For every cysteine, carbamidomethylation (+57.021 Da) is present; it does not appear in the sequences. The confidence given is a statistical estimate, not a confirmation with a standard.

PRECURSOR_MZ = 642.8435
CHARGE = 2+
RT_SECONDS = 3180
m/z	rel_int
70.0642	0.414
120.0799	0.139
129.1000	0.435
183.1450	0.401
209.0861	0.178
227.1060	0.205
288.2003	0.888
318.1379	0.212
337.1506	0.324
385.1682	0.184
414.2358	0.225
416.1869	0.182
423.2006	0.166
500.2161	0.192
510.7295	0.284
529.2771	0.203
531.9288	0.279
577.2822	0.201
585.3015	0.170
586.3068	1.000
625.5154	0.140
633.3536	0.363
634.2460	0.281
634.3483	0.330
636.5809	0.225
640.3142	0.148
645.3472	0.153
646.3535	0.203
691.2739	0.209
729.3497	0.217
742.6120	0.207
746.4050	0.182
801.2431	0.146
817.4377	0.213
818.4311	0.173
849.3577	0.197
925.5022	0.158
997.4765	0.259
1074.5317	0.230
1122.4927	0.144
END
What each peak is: y2 at 288.2003 | y5 at 645.3472 | y6 at 746.4050 | y7 at 817.4377 | y9 at 1074.5317 | y10++ at 586.3068 | b6 at 640.3142 | b9 at 997.4765 | y10-H2O++ at 577.2822 | a2 at 183.1450 | immonium P at 70.0642
ID: LPQEATIEDLR - 99%
PTMs: none | Calculated mass: 1283.6721 Da | Error: +0.2 ppm | Share of listed intensity explained: 39% | Bond coverage: 6 of 10 | Measured neutral mass: 1283.672 Da | Order not fixed by the main ion series: Q3-E4, I7-D9, L10-R11

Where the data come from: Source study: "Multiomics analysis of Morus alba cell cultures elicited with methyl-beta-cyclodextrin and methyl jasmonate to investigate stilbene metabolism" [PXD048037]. The sample material stems from Morus alba. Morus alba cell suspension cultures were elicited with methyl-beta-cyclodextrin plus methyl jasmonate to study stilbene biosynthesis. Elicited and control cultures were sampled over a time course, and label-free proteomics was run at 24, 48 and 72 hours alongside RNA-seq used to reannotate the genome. Lyophilized cells washed, phenol protein extraction, methanol/ammonium acetate precipitation, trypsin digestion, C18 cleanup; Agilent 1290 UHPLC with AdvanceBio Peptide mapping column, 3-40% ACN gradient, 6550 iFunnel Q-TOF, Auto MS/MS top 20, label-free. The sample: material: suspension culture cells; extract: total protein, phenol extraction, tryptic digest. The digestion used trypsin. MS2 spectra: CID, acquired on 6550 iFunnel Q-TOF LC/MS.